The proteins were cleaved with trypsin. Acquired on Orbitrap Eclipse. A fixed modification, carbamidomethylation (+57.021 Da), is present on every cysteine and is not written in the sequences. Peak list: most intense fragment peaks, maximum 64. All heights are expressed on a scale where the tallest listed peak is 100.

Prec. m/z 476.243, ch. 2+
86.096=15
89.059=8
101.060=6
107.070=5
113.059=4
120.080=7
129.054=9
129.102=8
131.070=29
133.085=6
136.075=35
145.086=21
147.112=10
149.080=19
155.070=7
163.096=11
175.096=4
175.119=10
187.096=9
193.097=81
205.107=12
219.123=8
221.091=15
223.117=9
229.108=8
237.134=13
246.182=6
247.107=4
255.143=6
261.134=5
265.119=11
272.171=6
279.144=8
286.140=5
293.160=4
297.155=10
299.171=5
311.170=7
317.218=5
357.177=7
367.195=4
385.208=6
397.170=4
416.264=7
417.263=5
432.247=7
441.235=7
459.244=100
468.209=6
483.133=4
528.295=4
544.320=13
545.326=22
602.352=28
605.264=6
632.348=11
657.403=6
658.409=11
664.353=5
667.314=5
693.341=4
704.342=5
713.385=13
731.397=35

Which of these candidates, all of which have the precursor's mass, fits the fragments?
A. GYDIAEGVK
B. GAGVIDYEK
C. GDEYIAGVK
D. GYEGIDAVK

Choice D (GYEGIDAVK).

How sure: firm
What each peak is: L/I immonium = 86.096, y1-18 = 129.102, Y immonium = 136.075, y1 = 147.112, a2 = 193.097, b2 = 221.091, y2 = 246.182, int(GID) = 286.140, y3 = 317.218, int(GIDA) = 357.177, y4 = 432.247, y5-17 = 528.295, y5 = 545.326, y6 = 602.352, y7-18 = 713.385, y7 = 731.397